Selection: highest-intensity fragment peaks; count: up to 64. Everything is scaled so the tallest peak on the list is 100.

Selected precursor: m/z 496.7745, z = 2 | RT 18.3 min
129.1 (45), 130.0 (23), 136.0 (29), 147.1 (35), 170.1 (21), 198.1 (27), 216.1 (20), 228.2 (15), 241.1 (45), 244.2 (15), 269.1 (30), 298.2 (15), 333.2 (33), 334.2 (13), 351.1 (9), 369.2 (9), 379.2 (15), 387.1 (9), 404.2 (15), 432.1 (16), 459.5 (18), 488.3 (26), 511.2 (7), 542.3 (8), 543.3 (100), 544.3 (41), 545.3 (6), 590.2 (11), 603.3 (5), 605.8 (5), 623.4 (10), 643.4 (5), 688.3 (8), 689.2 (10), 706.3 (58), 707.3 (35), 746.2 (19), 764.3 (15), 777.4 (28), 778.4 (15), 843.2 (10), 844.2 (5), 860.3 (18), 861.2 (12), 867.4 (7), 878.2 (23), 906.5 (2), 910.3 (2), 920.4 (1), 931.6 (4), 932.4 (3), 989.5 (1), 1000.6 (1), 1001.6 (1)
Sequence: GGTAYPISVK
Match confidence: confident, 99%
Modified residues: none | Chemical formula: C45H73N11O14 | Calculated mass: 991.5338 Da | Explained intensity: 52% | Backbone bonds with an ion: 5 of 9 | Stretches of unproven order: G1-T3, P6-I7, S8-V9
Fragment matches:
129.1  y1-H2O
136.0  immonium Y
147.1  y1
198.1  b3-H2O
216.1  b3
228.2  y2-H2O
269.1  b4-H2O
333.2  y3
432.1  b5-H2O
543.3  y5
544.3  y5 isotope
688.3  y6-H2O
706.3  y6
777.4  y7
778.4  y7 isotope

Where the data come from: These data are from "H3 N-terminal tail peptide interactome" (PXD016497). The sample derives from Xenopus laevis. Conditions of this sample: material: egg extract; extract: biotinylated H3.3 N-terminal tail peptide pull-down, streptavidin beads. Protease used: trypsin. Tandem mass spectra were obtained on Orbitrap Fusion by means of HCD fragmentation. The fragment scans are low resolution (about ±0.5 m/z).